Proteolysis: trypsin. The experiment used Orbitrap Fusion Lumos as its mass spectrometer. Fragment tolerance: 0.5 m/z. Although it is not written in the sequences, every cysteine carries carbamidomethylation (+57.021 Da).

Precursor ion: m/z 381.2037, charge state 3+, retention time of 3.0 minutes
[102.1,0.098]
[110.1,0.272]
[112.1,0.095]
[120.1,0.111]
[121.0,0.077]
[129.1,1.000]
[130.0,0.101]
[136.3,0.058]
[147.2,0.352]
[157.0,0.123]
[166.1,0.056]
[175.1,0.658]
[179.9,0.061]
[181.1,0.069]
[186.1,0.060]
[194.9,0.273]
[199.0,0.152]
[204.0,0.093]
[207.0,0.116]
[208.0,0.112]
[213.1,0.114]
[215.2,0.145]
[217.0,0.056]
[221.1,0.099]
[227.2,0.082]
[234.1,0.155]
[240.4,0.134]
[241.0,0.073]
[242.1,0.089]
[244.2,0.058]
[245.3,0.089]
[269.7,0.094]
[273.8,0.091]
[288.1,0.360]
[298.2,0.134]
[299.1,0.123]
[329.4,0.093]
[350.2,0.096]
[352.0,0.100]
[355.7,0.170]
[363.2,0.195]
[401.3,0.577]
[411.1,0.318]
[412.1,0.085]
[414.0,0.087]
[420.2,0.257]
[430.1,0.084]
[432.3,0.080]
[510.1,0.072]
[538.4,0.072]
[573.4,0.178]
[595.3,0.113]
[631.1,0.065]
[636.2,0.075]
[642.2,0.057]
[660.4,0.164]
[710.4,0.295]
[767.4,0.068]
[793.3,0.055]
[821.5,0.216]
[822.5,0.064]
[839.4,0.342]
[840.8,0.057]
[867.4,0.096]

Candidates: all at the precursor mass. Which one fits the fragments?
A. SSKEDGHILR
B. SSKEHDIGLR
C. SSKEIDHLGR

SSKEDGHILR, candidate A. Tally of matched b and y ions: 14 for A, 9 for B and 10 for C.

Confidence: 99%
Fragment assignments: 110.1 imm. H, 147.2 a2, 157.0 b2-H2O or y1-H2O, 175.1 y1 or b2, 269.7 y4^2+, 288.1 y2, 298.2 y5^2+, 355.7 y6^2+, 401.3 y3, 420.2 y7^2+, 432.3 b4, 538.4 y4, 595.3 y5, 710.4 y6, 839.4 y7